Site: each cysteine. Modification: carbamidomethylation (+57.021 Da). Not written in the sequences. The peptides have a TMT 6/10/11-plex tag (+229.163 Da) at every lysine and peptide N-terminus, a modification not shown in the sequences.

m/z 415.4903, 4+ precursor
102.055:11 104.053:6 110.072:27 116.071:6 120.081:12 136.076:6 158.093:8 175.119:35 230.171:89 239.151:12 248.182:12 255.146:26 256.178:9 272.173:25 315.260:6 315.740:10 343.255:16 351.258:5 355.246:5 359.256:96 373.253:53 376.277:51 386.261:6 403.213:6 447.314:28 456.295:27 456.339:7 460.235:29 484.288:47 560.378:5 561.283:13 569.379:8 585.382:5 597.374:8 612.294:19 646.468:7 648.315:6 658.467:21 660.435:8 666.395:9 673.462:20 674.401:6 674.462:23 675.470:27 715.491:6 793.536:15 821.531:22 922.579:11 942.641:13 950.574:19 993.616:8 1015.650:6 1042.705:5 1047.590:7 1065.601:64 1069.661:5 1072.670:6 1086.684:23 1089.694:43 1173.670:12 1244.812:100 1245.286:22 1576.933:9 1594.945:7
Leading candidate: SKFEDM(ox)AK (90%) or SKFDEM(ox)AK (10%)
Another sequence also explains some of the peaks.
Modified residues: oxidation on M6
Elemental formula: C65[13C]12H126N13[15N]3O21S
Theoretical neutral mass: 1657.9318 Da
Precursor mass error: +0.2 ppm
Intensity explained: 29%
Cleavages seen: 6 of 7
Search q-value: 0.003
Source protein: High mobility group protein B2 (HMGB2, P26583)
Neutral mass: 1657.932 Da
Annotated peaks (best match): 102.055 [Imm-E]; 104.053 [Imm-M]; 120.081 [Imm-F]; 230.171 [cleaved tag]; 376.277 [y1]; 447.314 [y2]; 646.468 [a2]; 674.462 [b2]; 793.536 [a3]; 821.531 [b3]; 922.579 [a4]; 950.574 [b4]; 1047.590 [b5-H2O]; 1065.601 [b5]

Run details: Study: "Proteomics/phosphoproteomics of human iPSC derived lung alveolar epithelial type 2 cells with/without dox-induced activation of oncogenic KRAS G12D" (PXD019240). Organism(s): Homo sapiens. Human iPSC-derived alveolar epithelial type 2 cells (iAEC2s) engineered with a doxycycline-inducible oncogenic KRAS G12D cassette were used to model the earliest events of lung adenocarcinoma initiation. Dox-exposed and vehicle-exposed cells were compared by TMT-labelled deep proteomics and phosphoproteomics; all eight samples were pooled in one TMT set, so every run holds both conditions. The sample: strain: iPSC line with NKX2-1 GFP and SFTPC tdTomato reporters; material: iPSC-derived alveolar epithelial type 2 cells; genotype: doxycycline-inducible KRAS G12D in AAVS1; extract: whole proteome; tmt mix: doxycycline vs vehicle. Digestion was done with trypsin. Acquisition was done on Q Exactive HF-X. Note that fragments of known charge are reported as if singly charged.